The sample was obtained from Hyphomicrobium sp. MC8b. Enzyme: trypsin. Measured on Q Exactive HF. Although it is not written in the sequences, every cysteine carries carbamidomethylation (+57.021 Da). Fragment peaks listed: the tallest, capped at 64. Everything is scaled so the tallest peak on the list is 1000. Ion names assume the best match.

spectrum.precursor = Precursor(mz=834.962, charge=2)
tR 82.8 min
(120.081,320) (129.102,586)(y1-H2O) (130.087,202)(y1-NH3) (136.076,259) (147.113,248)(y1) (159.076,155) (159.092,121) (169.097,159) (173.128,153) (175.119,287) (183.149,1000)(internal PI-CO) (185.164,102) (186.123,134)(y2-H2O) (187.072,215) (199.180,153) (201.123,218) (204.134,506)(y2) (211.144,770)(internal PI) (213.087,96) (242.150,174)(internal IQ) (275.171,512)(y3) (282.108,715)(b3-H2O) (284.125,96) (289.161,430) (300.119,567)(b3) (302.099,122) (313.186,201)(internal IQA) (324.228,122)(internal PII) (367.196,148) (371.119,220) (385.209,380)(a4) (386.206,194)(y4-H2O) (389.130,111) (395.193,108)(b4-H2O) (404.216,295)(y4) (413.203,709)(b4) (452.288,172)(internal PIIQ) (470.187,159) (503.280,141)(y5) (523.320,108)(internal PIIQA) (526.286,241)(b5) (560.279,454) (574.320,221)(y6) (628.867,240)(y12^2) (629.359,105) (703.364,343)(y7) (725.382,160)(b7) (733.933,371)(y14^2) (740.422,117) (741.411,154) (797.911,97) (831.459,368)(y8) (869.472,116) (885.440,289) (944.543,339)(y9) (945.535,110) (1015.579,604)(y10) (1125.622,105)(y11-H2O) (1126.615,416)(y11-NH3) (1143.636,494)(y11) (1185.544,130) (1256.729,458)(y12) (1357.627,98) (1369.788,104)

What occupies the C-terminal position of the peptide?
Lysine, i.e. K.

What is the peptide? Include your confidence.
DSPIIQALKEAVEAGK
Reliability: 0.99